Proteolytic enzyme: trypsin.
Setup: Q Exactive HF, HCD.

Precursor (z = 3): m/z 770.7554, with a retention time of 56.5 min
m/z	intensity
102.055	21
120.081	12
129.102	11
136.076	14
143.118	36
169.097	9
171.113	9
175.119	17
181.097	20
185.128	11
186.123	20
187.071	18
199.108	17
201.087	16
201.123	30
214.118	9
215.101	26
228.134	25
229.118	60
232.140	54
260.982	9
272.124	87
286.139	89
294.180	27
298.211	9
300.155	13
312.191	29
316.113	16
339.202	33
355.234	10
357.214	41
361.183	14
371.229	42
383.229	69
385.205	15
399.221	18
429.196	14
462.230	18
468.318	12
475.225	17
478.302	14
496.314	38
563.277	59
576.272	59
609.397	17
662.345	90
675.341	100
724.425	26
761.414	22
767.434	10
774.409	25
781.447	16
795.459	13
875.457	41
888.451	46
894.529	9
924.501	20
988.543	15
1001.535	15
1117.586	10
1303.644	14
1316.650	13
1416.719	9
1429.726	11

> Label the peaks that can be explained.
662.345 y6; 286.139 b3; 383.229 internal-PTLA; 229.118 b2; 232.140 y2; 371.229 a4; 875.457 y8; 496.314 internal-PTLAI; 201.123 a2; 312.191 internal-IPT; 294.180 internal-IPT-H2O; 761.414 y7; 102.055 immonium E; 399.221 b4; 175.119 y1; 609.397 internal-PTLAIL; 316.113 internal-DAE; 781.447 b8; 988.543 y9; 429.196 internal-LDAE; 1303.644 y12; 300.155 internal-EGI; 1117.586 y10; 1416.719 y13; 298.211 internal-LAI; 894.529 b9

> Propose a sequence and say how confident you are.
  VEGIPTLAILDAELNVITTDGR: 99%

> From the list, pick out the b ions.
b2, b3, b4, b8 and b9.

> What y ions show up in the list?
y1, y2, y6, y7, y8, y9, y10, y12 and y13.